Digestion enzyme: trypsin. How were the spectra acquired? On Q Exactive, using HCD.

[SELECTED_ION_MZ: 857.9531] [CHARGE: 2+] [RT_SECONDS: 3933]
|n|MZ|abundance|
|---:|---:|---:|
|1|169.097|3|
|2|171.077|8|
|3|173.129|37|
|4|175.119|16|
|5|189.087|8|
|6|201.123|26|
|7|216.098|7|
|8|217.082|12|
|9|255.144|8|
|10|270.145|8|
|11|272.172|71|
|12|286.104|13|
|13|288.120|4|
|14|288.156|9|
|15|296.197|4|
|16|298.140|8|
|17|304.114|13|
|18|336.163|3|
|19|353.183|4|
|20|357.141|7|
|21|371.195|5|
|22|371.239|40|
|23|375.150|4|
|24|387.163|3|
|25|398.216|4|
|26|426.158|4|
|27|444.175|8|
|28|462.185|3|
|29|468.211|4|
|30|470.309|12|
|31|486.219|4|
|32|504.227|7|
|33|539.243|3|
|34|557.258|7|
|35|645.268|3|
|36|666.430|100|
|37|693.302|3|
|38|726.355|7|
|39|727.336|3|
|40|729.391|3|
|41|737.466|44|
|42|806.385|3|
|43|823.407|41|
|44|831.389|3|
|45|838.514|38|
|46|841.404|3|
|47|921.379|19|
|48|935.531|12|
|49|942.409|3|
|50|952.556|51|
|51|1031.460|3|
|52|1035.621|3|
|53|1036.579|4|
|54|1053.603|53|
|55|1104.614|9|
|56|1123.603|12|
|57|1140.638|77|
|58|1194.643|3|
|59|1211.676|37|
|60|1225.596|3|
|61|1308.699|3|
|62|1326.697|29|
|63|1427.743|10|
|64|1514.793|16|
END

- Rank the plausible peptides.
  SLSTDASTNTAPVVVPR
Estimated probability: 99%

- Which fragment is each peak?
  internal AP at 169.097, internal ST-H2O at 171.077, a2 at 173.129, y1 at 175.119, internal ST at 189.087, b2 at 201.123, internal TN at 216.098, internal TD at 217.082, y2-NH3 at 255.144, b3-H2O at 270.145, y2 at 272.172, internal STD-H2O at 286.104, internal TDA at 288.120, b3 at 288.156, internal PVV at 296.197, internal STD at 304.114, b4-H2O at 371.195, y3 at 371.239, internal STDA at 375.150, y4 at 470.309, b5-H2O at 486.219, b5 at 504.227, b6-H2O at 557.258, y6 at 666.430, y7 at 737.466, y8 at 838.514, y9-NH3 at 935.531, y9 at 952.556, b11-H2O at 1031.460, y10-NH3 at 1036.579, y10 at 1053.603, y11-NH3 at 1123.603, y11 at 1140.638, y12-NH3 at 1194.643, y12 at 1211.676, y13-H2O at 1308.699, y13 at 1326.697, y14 at 1427.743, y15 at 1514.793